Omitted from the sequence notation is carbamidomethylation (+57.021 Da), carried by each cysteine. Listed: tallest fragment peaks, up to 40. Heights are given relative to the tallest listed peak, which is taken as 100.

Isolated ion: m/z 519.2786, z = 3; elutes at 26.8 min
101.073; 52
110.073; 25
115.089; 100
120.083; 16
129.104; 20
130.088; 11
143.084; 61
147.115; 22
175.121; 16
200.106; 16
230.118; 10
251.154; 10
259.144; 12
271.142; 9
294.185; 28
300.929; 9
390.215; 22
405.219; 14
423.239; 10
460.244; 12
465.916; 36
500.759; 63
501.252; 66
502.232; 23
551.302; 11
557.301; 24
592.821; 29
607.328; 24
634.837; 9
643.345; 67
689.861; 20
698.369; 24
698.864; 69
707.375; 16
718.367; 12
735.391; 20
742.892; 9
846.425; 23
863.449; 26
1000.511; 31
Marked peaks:
147.115: y1
294.185: y2
607.328: y5
735.391: y6
863.449: y7
1000.511: y8
500.759: y8(2+)
557.301: y9(2+)
592.821: y10(2+)
643.345: y11(2+)
707.375: y12(2+)
742.892: y13(2+)
143.084: b2
271.142: b3
129.104: y1-H2O
130.088: y1-NH3
405.219: y3-NH3
718.367: y6-NH3
846.425: y7-NH3
634.837: y11-NH3(2+)
698.369: y12-H2O(2+)
698.864: y12-NH3(2+)
115.089: a2
200.106: int AQ
230.118: int QT
251.154: int IH
423.239: int TAIH
101.073: immonium Q
110.073: immonium H
120.083: immonium F
Possible peptides: {"AAQTAIHQQGQQFK": "99%"}
Mods: none | Chemical formula: C67H106N22O21 | Calculated monoisotopic mass: 1554.7903 Da | Source protein: Nuclease SbcCD subunit D (sbcD, A0A2X0QUS5) | Organism: Brochothrix thermosphacta | Neutral mass: 1554.814 Da

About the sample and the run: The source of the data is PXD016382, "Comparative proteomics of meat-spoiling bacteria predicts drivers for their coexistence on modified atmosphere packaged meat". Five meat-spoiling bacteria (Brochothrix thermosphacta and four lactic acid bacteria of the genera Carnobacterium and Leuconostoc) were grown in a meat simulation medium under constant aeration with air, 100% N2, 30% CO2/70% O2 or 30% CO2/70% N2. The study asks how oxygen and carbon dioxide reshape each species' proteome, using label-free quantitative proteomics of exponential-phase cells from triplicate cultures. Experimental condition: material: bacterial cells; medium: meat simulation medium; time: exponential growth phase. Digestion of the proteins employed trypsin. Spectra were acquired by HCD fragmentation; the instrument was Q Exactive HF-X.